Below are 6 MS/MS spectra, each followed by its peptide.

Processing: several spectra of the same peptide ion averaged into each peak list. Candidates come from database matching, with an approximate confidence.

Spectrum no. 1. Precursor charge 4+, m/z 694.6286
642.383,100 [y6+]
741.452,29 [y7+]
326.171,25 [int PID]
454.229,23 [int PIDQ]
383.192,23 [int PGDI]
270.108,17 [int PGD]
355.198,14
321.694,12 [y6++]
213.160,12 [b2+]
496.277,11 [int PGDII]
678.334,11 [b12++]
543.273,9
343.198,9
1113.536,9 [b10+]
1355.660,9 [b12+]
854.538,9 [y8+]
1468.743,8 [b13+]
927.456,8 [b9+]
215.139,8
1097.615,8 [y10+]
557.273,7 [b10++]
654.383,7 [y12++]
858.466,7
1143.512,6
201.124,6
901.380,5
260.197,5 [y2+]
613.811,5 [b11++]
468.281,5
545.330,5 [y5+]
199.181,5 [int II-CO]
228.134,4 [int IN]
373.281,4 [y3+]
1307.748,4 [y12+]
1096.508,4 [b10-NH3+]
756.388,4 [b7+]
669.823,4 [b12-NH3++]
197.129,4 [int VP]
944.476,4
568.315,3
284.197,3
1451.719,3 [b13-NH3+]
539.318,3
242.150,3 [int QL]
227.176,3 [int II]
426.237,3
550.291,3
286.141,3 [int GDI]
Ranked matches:
  VINDKGENGWLEIPIDQLVPGDIIK (confidence 99%)
PTMs: none; Order taken from the database: V1-I2, N3-E7, N8-G9, P14-I15, D16-Q17, G21-D22, I24-K25

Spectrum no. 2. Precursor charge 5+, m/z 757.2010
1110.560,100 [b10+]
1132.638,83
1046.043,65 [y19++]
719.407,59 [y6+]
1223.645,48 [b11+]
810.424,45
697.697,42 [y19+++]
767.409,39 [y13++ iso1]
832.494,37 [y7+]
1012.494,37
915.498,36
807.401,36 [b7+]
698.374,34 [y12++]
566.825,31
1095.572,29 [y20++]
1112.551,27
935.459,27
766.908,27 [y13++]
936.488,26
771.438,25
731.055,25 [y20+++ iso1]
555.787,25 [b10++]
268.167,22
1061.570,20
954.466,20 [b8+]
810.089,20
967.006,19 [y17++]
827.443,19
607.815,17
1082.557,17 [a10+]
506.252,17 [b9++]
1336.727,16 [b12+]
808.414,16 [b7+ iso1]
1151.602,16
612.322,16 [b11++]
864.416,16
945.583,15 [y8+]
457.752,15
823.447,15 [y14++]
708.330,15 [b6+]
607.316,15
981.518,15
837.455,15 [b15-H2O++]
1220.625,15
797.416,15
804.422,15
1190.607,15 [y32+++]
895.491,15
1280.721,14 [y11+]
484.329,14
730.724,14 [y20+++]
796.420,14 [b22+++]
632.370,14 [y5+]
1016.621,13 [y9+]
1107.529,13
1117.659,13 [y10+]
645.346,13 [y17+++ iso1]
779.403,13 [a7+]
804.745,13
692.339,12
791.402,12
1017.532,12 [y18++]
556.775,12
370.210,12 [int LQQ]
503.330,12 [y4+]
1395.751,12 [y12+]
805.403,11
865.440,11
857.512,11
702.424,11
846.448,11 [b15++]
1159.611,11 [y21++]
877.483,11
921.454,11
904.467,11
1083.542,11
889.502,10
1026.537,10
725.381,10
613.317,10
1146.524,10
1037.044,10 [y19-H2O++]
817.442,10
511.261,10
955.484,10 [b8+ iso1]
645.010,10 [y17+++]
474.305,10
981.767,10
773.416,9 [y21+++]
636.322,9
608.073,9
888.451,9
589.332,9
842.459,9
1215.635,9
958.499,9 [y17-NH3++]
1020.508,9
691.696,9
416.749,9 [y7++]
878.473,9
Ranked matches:
  VLDHQDVFGVLLQQVGTTGEIHDYTALISELKSR (confidence 99%)
PTMs: none; Order taken from the database: V1-L2, D3-D6, T18-E20, L31-R34

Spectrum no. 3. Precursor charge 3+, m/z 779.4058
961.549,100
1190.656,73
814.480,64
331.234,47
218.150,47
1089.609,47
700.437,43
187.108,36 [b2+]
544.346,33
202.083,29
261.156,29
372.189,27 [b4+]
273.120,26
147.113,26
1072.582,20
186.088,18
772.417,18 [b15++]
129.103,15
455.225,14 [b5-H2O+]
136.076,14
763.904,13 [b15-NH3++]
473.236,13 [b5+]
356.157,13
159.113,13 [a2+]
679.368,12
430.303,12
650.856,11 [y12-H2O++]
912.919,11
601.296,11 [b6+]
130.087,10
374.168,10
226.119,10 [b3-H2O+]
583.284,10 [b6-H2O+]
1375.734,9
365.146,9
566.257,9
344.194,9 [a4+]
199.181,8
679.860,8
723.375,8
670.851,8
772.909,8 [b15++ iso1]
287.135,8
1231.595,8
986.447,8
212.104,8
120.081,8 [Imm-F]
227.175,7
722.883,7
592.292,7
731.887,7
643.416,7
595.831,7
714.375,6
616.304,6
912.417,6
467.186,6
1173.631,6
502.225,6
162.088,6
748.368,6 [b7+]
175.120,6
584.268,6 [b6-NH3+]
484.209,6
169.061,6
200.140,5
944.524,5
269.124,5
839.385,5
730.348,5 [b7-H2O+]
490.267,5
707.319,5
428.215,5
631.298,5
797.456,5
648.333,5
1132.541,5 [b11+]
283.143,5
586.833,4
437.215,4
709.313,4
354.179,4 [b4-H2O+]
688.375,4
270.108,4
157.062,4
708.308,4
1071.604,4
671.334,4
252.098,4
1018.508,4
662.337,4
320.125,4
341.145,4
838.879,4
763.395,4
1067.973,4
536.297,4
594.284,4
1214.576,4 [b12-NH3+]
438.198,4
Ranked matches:
  VSGQTQFNGVNVLAKNGSM(+15.99)KIQ (confidence 90%)
PTMs: oxidation on M19; Order taken from the database: V1-S2, G3-Q4, N8-N11, V12-K15, N16-Q22

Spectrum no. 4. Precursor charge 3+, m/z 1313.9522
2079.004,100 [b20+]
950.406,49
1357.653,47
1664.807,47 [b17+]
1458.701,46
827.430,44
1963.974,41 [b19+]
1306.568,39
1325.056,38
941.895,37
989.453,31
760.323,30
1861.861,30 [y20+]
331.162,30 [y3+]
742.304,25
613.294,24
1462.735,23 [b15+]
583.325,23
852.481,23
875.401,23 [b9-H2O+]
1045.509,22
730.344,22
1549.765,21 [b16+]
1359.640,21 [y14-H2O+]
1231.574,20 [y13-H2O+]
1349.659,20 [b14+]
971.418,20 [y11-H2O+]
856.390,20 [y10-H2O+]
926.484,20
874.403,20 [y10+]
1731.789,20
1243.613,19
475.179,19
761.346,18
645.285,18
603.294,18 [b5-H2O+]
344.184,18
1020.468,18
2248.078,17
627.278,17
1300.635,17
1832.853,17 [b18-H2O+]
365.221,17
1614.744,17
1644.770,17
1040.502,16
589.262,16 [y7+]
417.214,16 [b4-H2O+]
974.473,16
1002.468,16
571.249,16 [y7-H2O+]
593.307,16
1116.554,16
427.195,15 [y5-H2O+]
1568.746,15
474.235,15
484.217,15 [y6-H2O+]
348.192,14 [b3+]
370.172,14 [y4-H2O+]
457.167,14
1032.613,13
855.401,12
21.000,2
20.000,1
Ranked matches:
  VFTSWTGGGAAASRLSDWLDPASTGAQFIDGLDSGGGTPN (confidence 90%)
PTMs: none; Order taken from the database: V1-T3, S4-R14, W18-L19, P21-D30, G31-D33, S34-G37, T38-N40

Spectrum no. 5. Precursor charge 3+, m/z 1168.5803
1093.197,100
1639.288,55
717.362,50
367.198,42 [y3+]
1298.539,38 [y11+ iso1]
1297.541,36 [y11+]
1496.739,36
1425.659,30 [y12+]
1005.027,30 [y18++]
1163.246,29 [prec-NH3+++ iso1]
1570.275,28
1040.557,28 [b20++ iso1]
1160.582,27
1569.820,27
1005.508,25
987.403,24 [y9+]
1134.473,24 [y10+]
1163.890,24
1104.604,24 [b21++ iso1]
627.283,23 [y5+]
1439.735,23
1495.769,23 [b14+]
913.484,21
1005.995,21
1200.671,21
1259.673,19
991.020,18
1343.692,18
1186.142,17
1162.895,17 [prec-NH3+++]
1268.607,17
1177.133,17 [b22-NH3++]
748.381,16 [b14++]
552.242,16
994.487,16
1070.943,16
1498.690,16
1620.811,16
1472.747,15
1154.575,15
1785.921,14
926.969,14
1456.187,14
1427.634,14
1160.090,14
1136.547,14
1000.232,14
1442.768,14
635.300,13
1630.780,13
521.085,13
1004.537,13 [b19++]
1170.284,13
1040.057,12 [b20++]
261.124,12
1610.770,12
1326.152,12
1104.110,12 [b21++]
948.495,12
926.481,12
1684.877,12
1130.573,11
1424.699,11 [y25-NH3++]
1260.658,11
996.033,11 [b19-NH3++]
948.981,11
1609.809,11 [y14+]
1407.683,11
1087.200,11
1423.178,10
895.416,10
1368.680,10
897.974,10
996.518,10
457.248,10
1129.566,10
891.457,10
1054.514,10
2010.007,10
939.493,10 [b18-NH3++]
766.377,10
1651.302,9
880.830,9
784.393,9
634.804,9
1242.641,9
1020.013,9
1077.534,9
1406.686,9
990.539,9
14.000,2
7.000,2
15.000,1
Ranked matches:
  VKPGSLGHRETFADIGQTLAKYFGTSDMEYGK (confidence 90%)
PTMs: none; Order taken from the database: V1-D14, I15-T18, G24-D27, M28-E29, Y30-K32

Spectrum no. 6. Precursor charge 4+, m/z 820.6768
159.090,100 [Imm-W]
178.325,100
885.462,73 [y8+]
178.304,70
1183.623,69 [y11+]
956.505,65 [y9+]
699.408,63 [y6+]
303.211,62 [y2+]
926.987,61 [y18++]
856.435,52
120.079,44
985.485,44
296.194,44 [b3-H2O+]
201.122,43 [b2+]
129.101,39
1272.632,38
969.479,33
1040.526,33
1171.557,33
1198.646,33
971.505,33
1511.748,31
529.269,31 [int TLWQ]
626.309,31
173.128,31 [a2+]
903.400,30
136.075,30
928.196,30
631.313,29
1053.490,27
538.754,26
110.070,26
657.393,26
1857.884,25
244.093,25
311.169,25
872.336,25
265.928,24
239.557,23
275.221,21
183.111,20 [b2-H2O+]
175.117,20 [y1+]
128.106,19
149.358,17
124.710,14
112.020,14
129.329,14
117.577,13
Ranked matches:
  VTLWQGLADQSN(+0.98)LN(+0.98)GVDAVINLAGEPIADKR (confidence 85%)
PTMs: deamidation on N12 and deamidation on N14; Order taken from the database: V1-T2, L3-L13, N14-I20, N21-L22, G24-E25, P26-D29

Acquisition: The sample analysed here came from Escherichia coli. The method of fragmentation was HCD.